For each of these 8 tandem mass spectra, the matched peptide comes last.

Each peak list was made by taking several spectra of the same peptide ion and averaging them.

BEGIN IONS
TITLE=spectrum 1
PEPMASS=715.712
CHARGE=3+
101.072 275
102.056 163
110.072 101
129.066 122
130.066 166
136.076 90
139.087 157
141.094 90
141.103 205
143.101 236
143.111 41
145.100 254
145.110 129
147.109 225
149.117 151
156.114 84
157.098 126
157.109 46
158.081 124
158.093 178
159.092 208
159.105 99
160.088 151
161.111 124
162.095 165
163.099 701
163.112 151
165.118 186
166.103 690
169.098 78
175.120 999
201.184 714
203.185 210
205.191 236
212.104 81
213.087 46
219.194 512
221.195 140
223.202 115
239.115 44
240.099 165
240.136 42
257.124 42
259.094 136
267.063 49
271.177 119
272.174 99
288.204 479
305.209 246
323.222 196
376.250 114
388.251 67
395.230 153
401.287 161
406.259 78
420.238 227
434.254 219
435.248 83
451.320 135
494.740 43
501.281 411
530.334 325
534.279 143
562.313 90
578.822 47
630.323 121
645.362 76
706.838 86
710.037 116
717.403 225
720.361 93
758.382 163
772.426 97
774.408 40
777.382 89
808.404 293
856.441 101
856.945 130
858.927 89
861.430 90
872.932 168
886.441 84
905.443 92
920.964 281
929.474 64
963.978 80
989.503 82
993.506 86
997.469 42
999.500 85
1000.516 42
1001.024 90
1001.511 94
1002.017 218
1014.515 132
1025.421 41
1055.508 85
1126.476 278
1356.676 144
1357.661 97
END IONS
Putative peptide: (itraq8)-EQARPAAQQSEDELLR (confidence 0.99)
Intensity explained: 34%
Order taken from the database: A3-R4, A6-Q8
Labelled peaks: y1 at 175.120, y2 at 288.204, y4 at 530.334, b12^2+ at 808.404, b14-NH3^2+ at 920.964, immonium Q at 101.072, tag ion at 305.209, b1 at 434.254, y1-NH3 at 158.093, b13^2+ at 872.932, immonium E at 102.056, y3 at 401.287, b4^2+ at 395.230, y12 at 1356.676, y15^2+ M+1 at 856.945, y11^2+ at 630.323, y2-NH3 at 271.177, parent-NH3^3+ at 710.037, y15^2+ at 856.441, y12 M+1 at 1357.661, b4-NH3 at 772.426, b2 at 562.313, y7 at 861.430, b5-NH3^2+ at 435.248, y8 at 989.503, a1 at 406.259, y5 at 645.362, b14^2+ at 929.474, b8^2+ at 578.822, y1-H2O at 157.109, int(PAA) at 240.136, y6 at 774.408

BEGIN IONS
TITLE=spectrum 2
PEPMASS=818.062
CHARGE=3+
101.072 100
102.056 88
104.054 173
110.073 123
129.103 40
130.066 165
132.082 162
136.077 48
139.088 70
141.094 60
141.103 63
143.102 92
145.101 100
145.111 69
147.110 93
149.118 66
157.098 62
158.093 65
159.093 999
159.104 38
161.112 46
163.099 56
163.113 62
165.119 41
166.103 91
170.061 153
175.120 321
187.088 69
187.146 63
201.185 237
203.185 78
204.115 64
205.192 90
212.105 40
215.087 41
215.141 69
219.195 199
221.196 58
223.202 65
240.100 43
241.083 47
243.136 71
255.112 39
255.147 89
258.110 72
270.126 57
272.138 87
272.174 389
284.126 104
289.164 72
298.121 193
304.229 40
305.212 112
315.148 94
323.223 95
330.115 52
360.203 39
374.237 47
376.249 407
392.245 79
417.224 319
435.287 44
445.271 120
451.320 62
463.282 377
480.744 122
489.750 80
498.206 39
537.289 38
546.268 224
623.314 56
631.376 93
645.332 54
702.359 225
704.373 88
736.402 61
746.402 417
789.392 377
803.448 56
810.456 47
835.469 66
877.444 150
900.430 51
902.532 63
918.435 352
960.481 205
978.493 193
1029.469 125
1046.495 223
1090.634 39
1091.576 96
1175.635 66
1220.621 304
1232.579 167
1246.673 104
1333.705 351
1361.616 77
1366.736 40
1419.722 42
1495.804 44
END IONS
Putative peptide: (itraq8)-ASPADMTLEWQESGVEGANR (confidence 0.99)
Intensity explained: 59%
Order taken from the database: P3-A4
Labelled peaks: immonium W at 159.093, b5 at 746.402, b1 at 376.249, b2 at 463.282, y8 at 789.392, y9 at 918.435, y1 at 175.120, y4 at 417.224, b9 at 1220.621, y7 at 702.359, y5 at 546.268, y10 at 1046.495, b7-H2O at 960.481, b7 at 978.493, immonium M at 104.054, y11 at 1232.579, b6 at 877.444, y10-NH3 at 1029.469, b2-H2O at 445.271, tag ion at 305.212, int(PAD) at 284.126, immonium Q at 101.072, b8 at 1091.576, int(WQ) at 315.148, b4 at 631.376, immonium E at 102.056, y2-NH3 at 272.138, y12 at 1361.616, int(QE) at 258.110, y2 at 289.164, int(LE) at 243.136, int(TL) at 215.141, y1-NH3 at 158.093, int(TL-CO) at 187.146, int(GV) at 157.098, y6 at 645.332, y9-H2O at 900.430, a2 at 435.287, int(QE-H2O) at 240.100, int(GV-CO) at 129.103, y3 at 360.203

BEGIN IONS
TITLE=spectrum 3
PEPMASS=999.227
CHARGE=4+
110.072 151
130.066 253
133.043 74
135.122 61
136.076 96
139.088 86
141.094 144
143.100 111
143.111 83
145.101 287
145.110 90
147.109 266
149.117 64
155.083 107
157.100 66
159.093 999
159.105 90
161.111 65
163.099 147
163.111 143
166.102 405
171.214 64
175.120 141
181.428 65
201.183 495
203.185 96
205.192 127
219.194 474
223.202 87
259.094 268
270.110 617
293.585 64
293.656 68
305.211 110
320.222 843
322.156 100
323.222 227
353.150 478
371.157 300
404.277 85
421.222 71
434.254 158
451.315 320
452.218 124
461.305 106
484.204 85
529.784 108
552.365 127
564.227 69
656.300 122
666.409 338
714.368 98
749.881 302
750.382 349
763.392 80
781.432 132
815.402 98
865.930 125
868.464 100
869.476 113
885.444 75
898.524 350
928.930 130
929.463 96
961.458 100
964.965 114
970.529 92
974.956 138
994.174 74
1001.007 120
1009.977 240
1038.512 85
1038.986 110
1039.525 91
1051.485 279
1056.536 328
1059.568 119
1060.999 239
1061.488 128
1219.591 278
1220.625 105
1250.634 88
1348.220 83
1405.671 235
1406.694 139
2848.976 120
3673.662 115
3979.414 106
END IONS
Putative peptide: (itraq8)-ELTLHC(cam)PNTGAMTGC(cam)ATPGDTVWYSTSDNTK(itraq8) (confidence 0.99)
Intensity explained: 45%
Order taken from the database: L2-H5, P7-G10, G14-A16, T17-V22, S25-T26
Labelled peaks: immonium W at 159.093, int(PGD) at 270.110, b5 at 898.524, b11^2+ M+1 at 750.382, y3 at 666.409, y7 at 1056.536, y1 at 451.315, b11^2+ at 749.881, int(TPGD) at 371.157, b17-H2O^2+ at 1051.485, y8 at 1219.591, b16^2+ at 1009.977, y9 at 1405.671, b1 at 434.254, immonium H at 110.072, y9 M+1 at 1406.694, y4 at 781.432, y14-H2O^2+ at 928.930, y2 at 552.365, b13^2+ at 865.930, int(PGDTVW) at 656.300, tag ion at 305.211, b6^2+ at 529.784, y5 at 868.464, b10^2+ at 714.368, b12^2+ at 815.402, y14-NH3^2+ at 929.463, immonium Y at 136.076, y7-NH3 at 1039.525, y7-H2O at 1038.512, b14-H2O^2+ at 885.444, immonium C(cam) at 133.043

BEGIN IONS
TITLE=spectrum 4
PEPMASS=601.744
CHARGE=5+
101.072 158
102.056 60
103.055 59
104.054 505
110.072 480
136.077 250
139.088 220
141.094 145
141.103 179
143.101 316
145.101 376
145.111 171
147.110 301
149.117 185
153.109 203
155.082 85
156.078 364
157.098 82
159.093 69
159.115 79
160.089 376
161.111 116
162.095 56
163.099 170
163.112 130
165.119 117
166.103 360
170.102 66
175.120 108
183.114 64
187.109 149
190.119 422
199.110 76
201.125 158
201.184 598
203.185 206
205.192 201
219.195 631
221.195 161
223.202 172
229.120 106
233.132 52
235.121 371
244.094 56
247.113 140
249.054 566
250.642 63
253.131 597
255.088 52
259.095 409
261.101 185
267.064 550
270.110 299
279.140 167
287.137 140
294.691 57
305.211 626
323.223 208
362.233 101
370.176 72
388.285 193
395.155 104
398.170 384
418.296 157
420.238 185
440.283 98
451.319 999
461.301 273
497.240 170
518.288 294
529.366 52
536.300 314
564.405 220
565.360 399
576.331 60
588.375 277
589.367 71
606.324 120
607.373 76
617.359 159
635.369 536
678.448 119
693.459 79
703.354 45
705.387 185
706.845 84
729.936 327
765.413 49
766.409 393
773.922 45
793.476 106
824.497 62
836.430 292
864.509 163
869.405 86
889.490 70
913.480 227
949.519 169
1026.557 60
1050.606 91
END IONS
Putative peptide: (itraq8)-GSSVMFLK(itraq8)PGDQVSVADLNK(itraq8) (confidence 0.99)
Intensity explained: 32%
Order taken from the database: P9-V13, S14-V15
Labelled peaks: y1 at 451.319, tag ion at 305.211, b4 at 635.369, immonium M at 104.054, y2 at 565.360, b5 at 766.409, int(PGDQ) at 398.170, b8^2+ at 729.936, b3 at 536.300, int(PGD) at 270.110, b3-H2O at 518.288, b6 at 913.480, int(PGDQV) at 497.240, y5 at 864.509, b4-H2O at 617.359, immonium Q at 101.072, y3 at 678.448, y4 at 793.476, b1 at 362.233, y7 at 1050.606, int(FLK(itraq8)) at 693.459, a4 at 607.373, int(MFLK(itraq8)) at 824.497, b7 at 1026.557, y12-NH3^2+ at 765.413, y12^2+ at 773.922

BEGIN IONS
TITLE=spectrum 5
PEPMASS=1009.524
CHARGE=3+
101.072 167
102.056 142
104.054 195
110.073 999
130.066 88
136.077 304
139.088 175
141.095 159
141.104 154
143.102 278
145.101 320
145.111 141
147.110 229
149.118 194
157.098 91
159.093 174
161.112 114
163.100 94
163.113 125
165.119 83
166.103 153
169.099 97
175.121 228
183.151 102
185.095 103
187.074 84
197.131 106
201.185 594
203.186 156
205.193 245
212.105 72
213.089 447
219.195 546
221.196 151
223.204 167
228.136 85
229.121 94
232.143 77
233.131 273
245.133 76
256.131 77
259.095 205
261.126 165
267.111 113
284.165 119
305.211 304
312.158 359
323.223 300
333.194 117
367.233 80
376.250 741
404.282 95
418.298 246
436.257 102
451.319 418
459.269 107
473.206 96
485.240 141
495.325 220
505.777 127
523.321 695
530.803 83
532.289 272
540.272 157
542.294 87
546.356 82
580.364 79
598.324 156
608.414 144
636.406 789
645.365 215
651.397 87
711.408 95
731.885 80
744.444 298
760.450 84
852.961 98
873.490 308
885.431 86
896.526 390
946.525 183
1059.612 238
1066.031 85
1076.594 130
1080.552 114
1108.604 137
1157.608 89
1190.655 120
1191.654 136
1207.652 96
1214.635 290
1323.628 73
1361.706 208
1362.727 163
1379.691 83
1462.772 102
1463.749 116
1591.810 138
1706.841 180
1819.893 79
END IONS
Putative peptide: (itraq8)-AFLPYPDVLDETFGFHEVIAQTGR (confidence 0.99)
Intensity explained: 46%
Order taken from the database: P4-Y5, P6-D7, A20-Q21
Labelled peaks: immonium H at 110.073, b3 at 636.406, b1 at 376.250, b2 at 523.321, b5 at 896.526, int(PDV) at 312.158, y8 at 873.490, tag ion at 305.211, immonium Y at 136.077, y7 at 744.444, y11 at 1214.635, y5 at 532.289, y1 at 175.121, a2 at 495.325, y6 at 645.365, y12 at 1361.706, y15 at 1706.841, immonium Q at 101.072, y12 M+1 at 1362.727, int(PDVLD) at 540.272, a3 at 608.414, immonium E at 102.056, y14 at 1591.810, b7 at 1108.604, y9^2+ at 505.777, y3 at 333.194, y13 at 1462.772, int(PYPD) at 473.206, b8 at 1207.652, y10 at 1157.608, y19^2+ at 1066.031, y13^2+ at 731.885, y16 at 1819.893, y2 at 232.143

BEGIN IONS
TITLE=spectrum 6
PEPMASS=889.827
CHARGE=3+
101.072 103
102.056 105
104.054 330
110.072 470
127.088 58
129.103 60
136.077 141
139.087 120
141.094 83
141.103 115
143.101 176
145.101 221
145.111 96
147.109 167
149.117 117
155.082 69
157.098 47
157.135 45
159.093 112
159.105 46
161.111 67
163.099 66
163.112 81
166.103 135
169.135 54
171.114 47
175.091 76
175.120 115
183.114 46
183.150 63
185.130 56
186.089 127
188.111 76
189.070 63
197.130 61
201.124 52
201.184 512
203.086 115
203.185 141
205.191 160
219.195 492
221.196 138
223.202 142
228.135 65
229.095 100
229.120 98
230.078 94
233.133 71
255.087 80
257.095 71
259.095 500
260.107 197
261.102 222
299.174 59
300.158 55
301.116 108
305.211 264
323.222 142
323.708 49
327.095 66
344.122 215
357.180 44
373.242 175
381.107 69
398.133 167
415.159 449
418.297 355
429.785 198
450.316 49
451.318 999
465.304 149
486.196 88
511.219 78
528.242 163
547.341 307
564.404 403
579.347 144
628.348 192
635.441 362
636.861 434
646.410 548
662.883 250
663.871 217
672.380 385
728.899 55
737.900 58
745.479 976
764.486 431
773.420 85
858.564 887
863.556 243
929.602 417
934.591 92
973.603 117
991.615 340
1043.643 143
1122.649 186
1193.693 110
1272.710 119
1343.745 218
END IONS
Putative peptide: (itraq8)-IEVVIANNDAMAMGAVEALK(itraq8) (confidence 0.99)
Intensity explained: 54%
Order taken from the database: N8-D9
Labelled peaks: y1 at 451.318, b4 at 745.479, b5 at 858.564, b3 at 646.410, int(ANND) at 415.159, y4 at 764.486, b6 at 929.602, y2 at 564.404, y3 at 635.441, b1 at 418.297, y7 at 991.615, immonium M at 104.054, b2 at 547.341, tag ion at 305.211, y5 at 863.556, b10 at 1343.745, int(NND) at 344.122, int(AMG) at 260.107, y8 at 1122.649, b7 at 1043.643, int(AN) at 186.089, b9 at 1272.710, y7-H2O at 973.603, int(AM) at 203.086, y9 at 1193.693, int(NDA) at 301.116, immonium E at 102.056, int(NN) at 229.095, int(EV) at 229.120, int(ND) at 230.078, y6 at 934.591, int(AM-CO) at 175.091, int(GAV) at 228.135, int(MG) at 189.070, int(IAN) at 299.174, int(IA) at 185.130, int(AVE) at 300.158, int(EV-CO) at 201.124, int(AV) at 171.114, int(IA-CO) at 157.135, int(GAVE) at 357.180

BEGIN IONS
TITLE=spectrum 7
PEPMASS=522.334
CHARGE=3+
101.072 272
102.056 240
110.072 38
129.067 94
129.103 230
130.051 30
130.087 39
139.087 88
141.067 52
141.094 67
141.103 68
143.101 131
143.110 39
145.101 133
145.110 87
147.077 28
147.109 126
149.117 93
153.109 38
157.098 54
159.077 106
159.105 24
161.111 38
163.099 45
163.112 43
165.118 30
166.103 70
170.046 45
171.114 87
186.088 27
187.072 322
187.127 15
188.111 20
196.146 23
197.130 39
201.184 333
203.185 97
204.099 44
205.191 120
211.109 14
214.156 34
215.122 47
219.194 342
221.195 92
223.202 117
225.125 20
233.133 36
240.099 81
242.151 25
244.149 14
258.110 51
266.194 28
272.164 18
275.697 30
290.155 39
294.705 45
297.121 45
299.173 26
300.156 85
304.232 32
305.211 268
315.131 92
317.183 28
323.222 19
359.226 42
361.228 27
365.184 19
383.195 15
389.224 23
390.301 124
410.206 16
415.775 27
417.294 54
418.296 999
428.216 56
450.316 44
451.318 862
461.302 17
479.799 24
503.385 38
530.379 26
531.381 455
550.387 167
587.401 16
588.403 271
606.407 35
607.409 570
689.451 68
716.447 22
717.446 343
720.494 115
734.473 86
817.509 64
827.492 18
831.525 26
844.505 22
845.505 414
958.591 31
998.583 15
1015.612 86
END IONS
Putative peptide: (itraq8)-IIGEQLGVK(itraq8) (confidence 0.99)
Intensity explained: 65%
Order taken from the database: none
Labelled peaks: b1 at 418.296, y1 at 451.318, y3 at 607.409, b2 at 531.381, b5 at 845.505, b4 at 717.446, int(GE) at 187.072, immonium Q at 101.072, b3 at 588.403, tag ion at 305.211, immonium E at 102.056, int(GV-CO) at 129.103, y2 at 550.387, a1 at 390.301, y4 at 720.494, int(GE-CO) at 159.077, int(GEQ) at 315.131, int(IG) at 171.114, b7 at 1015.612, int(IGE) at 300.156, int(EQ-H2O) at 240.099, a4 at 689.451, a5 at 817.509, int(IGEQ) at 428.216, int(GV) at 157.098, int(EQ) at 258.110, int(GEQ-H2O) at 297.121, a2 at 503.385, int(QL-CO) at 214.156, b6 at 958.591, y2^2+ at 275.697, y5-NH3 at 831.525, int(QLG) at 299.173, int(QL) at 242.151, b5-H2O at 827.492, b7-NH3 at 998.583

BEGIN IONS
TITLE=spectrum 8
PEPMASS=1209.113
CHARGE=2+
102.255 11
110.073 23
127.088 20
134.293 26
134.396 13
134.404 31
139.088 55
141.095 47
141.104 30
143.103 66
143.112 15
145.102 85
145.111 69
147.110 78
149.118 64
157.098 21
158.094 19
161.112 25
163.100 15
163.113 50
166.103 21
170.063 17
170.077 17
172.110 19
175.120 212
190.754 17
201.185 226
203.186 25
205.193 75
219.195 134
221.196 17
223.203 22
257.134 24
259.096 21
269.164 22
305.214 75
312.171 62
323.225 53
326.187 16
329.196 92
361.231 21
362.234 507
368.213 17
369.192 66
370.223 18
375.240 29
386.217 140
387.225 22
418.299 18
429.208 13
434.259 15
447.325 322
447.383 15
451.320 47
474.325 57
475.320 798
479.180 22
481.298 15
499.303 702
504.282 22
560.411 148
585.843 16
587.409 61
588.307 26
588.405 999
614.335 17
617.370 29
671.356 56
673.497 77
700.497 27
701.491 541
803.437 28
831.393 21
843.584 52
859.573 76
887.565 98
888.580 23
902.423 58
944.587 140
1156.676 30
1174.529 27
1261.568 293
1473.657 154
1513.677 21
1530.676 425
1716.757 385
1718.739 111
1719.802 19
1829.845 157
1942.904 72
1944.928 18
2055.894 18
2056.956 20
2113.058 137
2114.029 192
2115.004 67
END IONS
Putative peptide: (itraq8)-GLLIWGPDSGSQAC(cam)GDIGPGR (confidence 0.99)
Intensity explained: 73%
Order taken from the database: P7-D8, G10-Q12, P19-G20
Labelled peaks: b3 at 588.405, b2 at 475.320, y5 at 499.303, b4 at 701.491, b1 at 362.234, y16 at 1530.676, y17 at 1716.757, a2 at 447.325, y13 at 1261.568, y1 at 175.120, y18 at 1829.845, y15 at 1473.657, a3 at 560.411, b6 at 944.587, y4 at 386.217, b5 at 887.565, y3 at 329.196, a4 at 673.497, a5 at 859.573, tag ion at 305.214, y19 at 1942.904, y4-NH3 at 369.192, y3-NH3 at 312.171, y9 at 902.423, y7 at 671.356, b8 at 1156.676, y12 at 1174.529, b5 M+1 at 888.580, y4 M+1 at 387.225, y16-NH3 at 1513.677, y8 at 831.393, y1-NH3 at 158.094, y6 at 614.335, y4-H2O at 368.213

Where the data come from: Sample: Escherichia coli. Dissociation method: HCD.